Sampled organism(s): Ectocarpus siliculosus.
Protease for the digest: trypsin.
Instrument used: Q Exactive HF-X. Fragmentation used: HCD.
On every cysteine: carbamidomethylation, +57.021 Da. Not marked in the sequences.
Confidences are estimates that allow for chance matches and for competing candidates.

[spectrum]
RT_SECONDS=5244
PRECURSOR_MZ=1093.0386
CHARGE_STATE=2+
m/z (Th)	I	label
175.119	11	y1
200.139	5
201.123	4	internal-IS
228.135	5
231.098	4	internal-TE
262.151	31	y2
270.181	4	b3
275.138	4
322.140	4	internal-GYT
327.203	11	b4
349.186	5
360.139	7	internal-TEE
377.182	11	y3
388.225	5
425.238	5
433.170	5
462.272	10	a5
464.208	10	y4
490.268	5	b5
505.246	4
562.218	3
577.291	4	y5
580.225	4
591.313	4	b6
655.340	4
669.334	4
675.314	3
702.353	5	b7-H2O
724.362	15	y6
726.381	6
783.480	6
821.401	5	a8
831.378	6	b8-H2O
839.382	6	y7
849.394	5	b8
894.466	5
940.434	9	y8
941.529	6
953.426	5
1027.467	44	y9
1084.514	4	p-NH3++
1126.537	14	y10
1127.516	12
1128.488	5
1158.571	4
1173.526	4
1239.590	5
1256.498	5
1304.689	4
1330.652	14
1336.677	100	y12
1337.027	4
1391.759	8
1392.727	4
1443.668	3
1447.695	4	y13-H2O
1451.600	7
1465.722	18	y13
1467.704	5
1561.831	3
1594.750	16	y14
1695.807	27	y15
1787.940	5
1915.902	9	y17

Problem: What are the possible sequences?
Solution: GVIGYTEEPLVSTDFISDSR, probability 0.99

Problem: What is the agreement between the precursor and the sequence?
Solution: Error +1.8 ppm vs. calculated m/z 1093.0366.

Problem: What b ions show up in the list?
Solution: b3, b4, b5, b6 and b8.

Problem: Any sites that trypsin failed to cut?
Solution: Zero missed sites.

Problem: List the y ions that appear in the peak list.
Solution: y1, y2, y3, y4, y5, y6, y7, y8, y9, y10, y12, y13, y14, y15 and y17.